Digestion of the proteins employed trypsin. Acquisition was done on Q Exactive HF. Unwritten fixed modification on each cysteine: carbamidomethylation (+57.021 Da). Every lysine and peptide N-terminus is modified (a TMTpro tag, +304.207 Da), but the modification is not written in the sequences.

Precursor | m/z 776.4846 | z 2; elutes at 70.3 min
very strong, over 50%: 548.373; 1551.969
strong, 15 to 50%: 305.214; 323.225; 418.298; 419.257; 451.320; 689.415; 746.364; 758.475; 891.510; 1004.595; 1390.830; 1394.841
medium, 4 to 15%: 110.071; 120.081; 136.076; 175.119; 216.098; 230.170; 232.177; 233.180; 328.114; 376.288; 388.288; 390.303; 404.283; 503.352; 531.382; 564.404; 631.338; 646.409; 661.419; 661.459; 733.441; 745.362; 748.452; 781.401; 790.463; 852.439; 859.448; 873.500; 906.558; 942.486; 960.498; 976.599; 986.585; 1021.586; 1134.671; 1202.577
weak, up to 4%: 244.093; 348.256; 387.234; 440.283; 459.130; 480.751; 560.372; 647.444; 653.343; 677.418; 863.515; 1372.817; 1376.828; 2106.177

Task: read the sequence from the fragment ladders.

The precursor's neutral mass is 1550.955 Da, given m/z 776.4846 and charge 2+.

In the y series, reading runs from the C-terminus and begins at water plus a proton (19.018):
y1 451.320: +432.302 = K(+304.21)
y2 548.373: +97.053 = P
y3 661.459: +113.086 = L/I
y ion 906.558: +245.099 = a gap that fits M + N (order open)
y ion 1021.586: +115.028 = D
y ion 1134.671: +113.085 = L/I
Last y -> MH+ (whole peptide): 417.29 = L/I with the terminal +304.21

b ions: N-terminus first, starting mass one proton (1.007):
b1 418.298: +417.291 = L/I with the terminal +304.21
b2 531.382: +113.084 = L/I
b3 646.409: +115.027 = D
b4 733.441: +87.032 = S
b5 790.463: +57.022 = G
b6 891.510: +101.047 = T
b7 1004.595: +113.085 = L/I
Delta (MH+ - H2O - last b): 529.36 = a gap that fits K(+304.21) + P (order open)

The peptide assignment is LLDSGTLPK, for which the calculated mass is 1550.953 Da. The ladders do not distinguish L from I.

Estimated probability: 99%
Annotated peaks: 451.320 = y1; 548.373 = y2; 661.459 = y3; 906.558 = y6; 1021.586 = y7; 1134.671 = y8; 418.298 = b1; 531.382 = b2; 646.409 = b3; 733.441 = b4; 790.463 = b5; 891.510 = b6; 1004.595 = b7; 873.500 = b6-H2O; 986.585 = b7-H2O; 390.303 = a1; 863.515 = a6; 976.599 = a7; 1551.969 = parent; 305.214 = tag ion